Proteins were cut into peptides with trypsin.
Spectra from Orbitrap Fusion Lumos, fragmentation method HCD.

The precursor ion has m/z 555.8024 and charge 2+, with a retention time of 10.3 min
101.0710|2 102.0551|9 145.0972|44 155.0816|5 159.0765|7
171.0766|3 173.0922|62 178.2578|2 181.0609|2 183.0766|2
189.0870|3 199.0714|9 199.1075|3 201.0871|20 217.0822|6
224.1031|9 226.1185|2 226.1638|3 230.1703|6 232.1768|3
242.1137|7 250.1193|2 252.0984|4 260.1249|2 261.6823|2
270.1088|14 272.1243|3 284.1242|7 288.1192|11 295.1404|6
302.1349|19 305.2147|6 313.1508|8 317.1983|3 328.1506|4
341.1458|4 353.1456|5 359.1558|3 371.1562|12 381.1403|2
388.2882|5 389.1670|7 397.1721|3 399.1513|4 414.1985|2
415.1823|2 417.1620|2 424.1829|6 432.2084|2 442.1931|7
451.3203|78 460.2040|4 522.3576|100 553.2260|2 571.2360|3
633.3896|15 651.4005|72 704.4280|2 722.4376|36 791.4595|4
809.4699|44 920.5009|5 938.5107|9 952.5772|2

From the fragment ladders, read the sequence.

The precursor ion at m/z 555.8024 carries charge 2+, so its neutral mass is 1109.590 Da.

Starting from water plus a proton (19.018), the y series reads from the C-terminus:
y1 451.3203: +432.3025 = K(+304.21)
y2 522.3576: +71.0373 = A
y3 651.4005: +129.0429 = E
y4 722.4376: +71.0371 = A
y5 809.4699: +87.0323 = S
y6 938.5107: +129.0408 = E
Step from the last y ion to MH+: 172.09 = a gap, perhaps A + T

b ladder, read from the N-terminal end, beginning with a proton (1.007):
b2 173.0922: +172.0849 = a gap, perhaps A + T
b3 302.1349: +129.0427 = E
b4 389.1670: +87.0321 = S
b5 460.2040: +71.0370 = A
From the final b ion to the full peptide (MH+, water subtracted): 632.38 = a gap of unknown composition

Reading, N- to C-terminus: [gap 172.0849]ESAEAK(tmtpro) (unresolved stretches are given as masses).

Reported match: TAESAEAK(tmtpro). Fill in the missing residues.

172.0849 = TA (calculated 172.085)
The peptide's calculated mass is 1109.589 Da.

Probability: 0.99
Labelled peaks: 102.0551 [immonium E]; 145.0972 [a2]; 155.0816 [b2-18]; 159.0765 [int. SA]; 173.0922 [b2]; 183.0766 [int. AE-18]; 189.0870 [int. ES-28]; 199.0714 [int. ES-18]; 201.0871 [int. AE]; 217.0822 [int. ES]; 270.1088 [int. AES-18]; 272.1243 [int. AEA]; 284.1242 [b3-18]; 288.1192 [int. AES]; 302.1349 [b3]; 305.2147 [cleaved tag]; 359.1558 [int. AESA]; 371.1562 [b4-18]; 389.1670 [b4]; 417.1620 [int. ESAE]; 432.2084 [a5]; 442.1931 [b5-18]; 451.3203 [y1]; 460.2040 [b5]; 522.3576 [y2]; 571.2360 [b6-18]; 633.3896 [y3-18]; 651.4005 [y3]; 704.4280 [y4-18]; 722.4376 [y4]; 791.4595 [y5-18]; 809.4699 [y5]; 920.5009 [y6-18]; 938.5107 [y6]